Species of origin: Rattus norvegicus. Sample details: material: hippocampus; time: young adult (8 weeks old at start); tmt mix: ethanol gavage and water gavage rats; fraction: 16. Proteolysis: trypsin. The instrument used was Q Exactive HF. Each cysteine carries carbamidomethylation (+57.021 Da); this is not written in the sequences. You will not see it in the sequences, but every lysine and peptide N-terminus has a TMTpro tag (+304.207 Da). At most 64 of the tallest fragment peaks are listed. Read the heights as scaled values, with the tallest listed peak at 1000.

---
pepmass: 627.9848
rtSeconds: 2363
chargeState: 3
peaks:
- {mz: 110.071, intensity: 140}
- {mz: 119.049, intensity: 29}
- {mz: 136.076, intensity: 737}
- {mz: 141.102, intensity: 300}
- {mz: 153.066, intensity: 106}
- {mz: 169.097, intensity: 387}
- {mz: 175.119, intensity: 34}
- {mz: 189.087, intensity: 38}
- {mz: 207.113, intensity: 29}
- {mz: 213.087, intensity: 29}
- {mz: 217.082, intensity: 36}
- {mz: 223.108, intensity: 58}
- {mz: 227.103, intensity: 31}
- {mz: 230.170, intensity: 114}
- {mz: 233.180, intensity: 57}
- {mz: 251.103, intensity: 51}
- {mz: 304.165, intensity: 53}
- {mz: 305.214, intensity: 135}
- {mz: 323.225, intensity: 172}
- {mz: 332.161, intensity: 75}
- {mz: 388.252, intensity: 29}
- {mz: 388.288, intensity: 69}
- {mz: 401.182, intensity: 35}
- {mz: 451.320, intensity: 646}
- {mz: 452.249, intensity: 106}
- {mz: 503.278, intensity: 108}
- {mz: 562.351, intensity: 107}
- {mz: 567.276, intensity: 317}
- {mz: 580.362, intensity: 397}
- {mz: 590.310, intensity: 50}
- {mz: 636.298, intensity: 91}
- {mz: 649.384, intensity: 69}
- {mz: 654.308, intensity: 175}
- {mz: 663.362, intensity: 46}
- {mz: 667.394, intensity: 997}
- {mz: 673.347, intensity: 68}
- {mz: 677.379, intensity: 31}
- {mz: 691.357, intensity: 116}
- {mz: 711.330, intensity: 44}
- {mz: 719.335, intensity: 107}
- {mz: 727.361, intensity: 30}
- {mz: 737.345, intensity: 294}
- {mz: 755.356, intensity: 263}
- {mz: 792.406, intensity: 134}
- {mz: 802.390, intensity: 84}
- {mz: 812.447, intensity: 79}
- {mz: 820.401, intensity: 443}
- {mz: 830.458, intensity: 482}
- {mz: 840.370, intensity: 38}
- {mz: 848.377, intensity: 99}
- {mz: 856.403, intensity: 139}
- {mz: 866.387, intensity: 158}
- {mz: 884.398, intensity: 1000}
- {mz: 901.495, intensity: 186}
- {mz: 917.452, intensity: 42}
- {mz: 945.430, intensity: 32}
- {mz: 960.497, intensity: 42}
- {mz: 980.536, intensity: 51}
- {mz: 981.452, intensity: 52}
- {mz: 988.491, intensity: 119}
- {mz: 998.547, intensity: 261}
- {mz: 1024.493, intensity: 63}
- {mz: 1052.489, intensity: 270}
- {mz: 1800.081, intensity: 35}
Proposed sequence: M[+15.9949]DSTEPAYSEK (high)
Mods: oxidation on M1
Elemental formula: C68[13C]14H130N14[15N]4O29S
Calculated mass: 1880.9323 Da
Precursor error: +0.1 ppm
Matched intensity: 84%
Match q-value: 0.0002
Annotation: y1 at 451.320 | y2 at 580.362 | y3 at 667.394 | y4 at 830.458 | y5 at 901.495 | y6 at 998.547 | b1 at 452.249 | b2 at 567.276 | b3 at 654.308 | b4 at 755.356 | b5 at 884.398 | b6 at 981.452 | b7 at 1052.489 | y2-18 at 562.351 | y3-18 at 649.384 | y4-18 at 812.447 | y6-18 at 980.536 | b2-64 at 503.278 | b3-64 at 590.310 | b3-18 at 636.298 | b4-64 at 691.357 | b4-18 at 737.345 | b5-64 at 820.401 | b5-18 at 866.387 | b6-64 at 917.452 | b7-64 at 988.491 | a4 at 727.361 | a5 at 856.403 | a7 at 1024.493 | internal PA-28 at 141.102 | internal PA at 169.097 | internal ST at 189.087 | internal SE at 217.082 | internal YS-28 at 223.108 | internal EP at 227.103 | internal YS at 251.103 | internal PAY at 332.161 | immonium Y at 136.076 | cleaved tag at 305.214